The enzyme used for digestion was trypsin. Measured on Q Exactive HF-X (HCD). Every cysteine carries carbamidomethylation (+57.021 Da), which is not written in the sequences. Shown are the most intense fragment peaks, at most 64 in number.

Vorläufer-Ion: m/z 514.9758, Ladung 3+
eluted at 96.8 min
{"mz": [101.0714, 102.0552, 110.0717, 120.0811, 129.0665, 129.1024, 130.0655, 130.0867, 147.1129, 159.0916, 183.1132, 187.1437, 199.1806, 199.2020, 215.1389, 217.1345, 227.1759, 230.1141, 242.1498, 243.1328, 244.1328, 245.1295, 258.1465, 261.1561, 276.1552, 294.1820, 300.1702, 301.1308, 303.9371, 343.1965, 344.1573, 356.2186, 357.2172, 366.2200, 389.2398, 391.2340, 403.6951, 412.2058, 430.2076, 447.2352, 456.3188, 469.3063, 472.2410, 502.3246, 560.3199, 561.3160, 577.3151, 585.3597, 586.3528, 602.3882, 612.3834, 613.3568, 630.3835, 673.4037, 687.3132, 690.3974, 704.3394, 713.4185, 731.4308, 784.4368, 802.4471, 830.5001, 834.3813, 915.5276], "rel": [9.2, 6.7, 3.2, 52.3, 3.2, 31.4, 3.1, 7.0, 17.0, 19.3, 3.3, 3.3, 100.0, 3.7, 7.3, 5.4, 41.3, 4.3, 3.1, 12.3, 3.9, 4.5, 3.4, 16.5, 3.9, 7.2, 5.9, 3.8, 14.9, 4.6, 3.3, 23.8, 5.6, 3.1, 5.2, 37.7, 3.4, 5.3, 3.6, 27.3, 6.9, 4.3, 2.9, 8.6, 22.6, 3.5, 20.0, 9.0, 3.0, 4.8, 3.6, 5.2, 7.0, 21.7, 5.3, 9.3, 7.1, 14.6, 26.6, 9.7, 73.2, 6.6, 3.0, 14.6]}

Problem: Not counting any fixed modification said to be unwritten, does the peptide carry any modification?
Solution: Nope.

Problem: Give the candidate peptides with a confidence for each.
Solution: KITLEQVTQLLEK 0.99

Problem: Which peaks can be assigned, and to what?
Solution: 129.10 y1-H2O, 731.43 y6, 147.11 y1, 713.42 b6, 690.40 b12-NH3 2+, 101.07 Q immonium, 585.36 b5, 502.32 y4, 130.09 y1-NH3, 630.38 y5, 456.32 b4, 102.06 E immonium, 830.50 y7, 357.22 b6 2+, 613.36 y5-NH3, 389.24 y3, 276.16 y2, 258.15 y2-H2O, 366.22 y6 2+
Probable second peptide in the scan: LLELLWNK [z=2] - 227.18 b2, 261.16 y2, 356.22 b3, 447.24 y3, 469.31 b4, 560.32 y4, 673.40 y5, 802.45 y6, 915.53 y7